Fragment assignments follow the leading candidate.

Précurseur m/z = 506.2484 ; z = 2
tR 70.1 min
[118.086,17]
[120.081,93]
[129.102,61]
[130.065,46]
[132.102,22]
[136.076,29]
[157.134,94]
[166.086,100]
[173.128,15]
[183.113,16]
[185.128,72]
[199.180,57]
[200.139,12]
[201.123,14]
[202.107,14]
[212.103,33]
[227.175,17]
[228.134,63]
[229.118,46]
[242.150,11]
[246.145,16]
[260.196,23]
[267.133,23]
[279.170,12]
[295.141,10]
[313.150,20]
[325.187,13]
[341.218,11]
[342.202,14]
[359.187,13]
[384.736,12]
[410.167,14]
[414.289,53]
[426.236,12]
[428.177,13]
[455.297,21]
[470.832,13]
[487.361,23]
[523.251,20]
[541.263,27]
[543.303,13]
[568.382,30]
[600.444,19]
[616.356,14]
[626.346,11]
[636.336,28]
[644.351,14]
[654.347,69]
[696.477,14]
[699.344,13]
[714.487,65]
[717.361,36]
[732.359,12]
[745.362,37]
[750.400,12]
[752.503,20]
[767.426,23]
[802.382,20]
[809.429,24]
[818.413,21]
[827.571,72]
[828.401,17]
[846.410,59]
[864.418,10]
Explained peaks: 120.081 = imm F, 166.086 = y1, 267.133 = y2, 543.303 = internal LRSW, 745.362 = b6, 809.429 = y6, 818.413 = a7, 828.401 = b7-H2O, 846.410 = b7
Sequences that fit:
- SDLRSWTF, fairly confident, 90%
Modified residues: none
Chemical formula: C46H66N12O14
Error: +0.1 ppm
Cleavages seen: 3 of 7
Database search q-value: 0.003
From protein: Protein DEPP1 (DEPP1, Q9NTK1)
Position in protein: 173-180
Species: Homo sapiens
Precursor neutral mass: 1010.482 Da

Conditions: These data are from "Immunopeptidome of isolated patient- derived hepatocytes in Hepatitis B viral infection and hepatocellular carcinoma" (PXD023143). Organism of origin: Homo sapiens. The peptides were not produced by a protease digestion step. Instrument: Orbitrap Fusion Lumos (fragmentation by HCD).